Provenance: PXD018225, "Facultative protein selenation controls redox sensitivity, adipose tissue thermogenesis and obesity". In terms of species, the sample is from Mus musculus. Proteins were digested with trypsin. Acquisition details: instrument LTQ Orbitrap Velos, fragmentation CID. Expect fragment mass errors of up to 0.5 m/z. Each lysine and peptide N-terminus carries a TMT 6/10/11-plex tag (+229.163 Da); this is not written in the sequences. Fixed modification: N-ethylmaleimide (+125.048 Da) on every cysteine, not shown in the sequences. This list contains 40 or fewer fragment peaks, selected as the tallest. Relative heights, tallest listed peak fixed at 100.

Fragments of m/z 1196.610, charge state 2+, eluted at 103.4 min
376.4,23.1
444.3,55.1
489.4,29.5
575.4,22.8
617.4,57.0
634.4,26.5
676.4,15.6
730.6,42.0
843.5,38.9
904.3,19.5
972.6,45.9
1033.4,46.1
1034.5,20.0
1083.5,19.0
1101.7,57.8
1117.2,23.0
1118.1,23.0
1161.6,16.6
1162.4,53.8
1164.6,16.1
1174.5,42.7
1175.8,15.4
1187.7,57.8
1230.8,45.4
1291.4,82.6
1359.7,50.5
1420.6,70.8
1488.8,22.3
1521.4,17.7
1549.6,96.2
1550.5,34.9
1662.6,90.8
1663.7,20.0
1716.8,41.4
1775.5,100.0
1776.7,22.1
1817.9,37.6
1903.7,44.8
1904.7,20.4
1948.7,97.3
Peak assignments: 376.4 y1 | 444.3 b2 | 489.4 y2 | 575.4 b3 | 617.4 y3 | 676.4 b4 | 730.6 y4 | 843.5 y5 | 904.3 b5 | 972.6 y6 | 1033.4 b6 | 1034.5 b6 iso1 | 1083.5 y7-H2O | 1101.7 y7 | 1162.4 b7 | 1187.7 prec-H2O(2+) | 1230.8 y8 | 1291.4 b8 | 1359.7 y9 | 1420.6 b9 | 1488.8 y10 | 1549.6 b10 | 1550.5 b10 iso1 | 1662.6 b11 | 1663.7 b11 iso1 | 1716.8 y11 | 1775.5 b12 | 1776.7 b12 iso1 | 1817.9 y12 | 1903.7 b13 | 1904.7 b13 iso1 | 1948.7 y13
Proposed sequence: VDMTCEEEEELLQLK
Chance of being right: 99%
Mods: only the fixed ones | Calculated mass: 2391.1955 Da | Explained intensity: 89% | Bond coverage: 13 of 14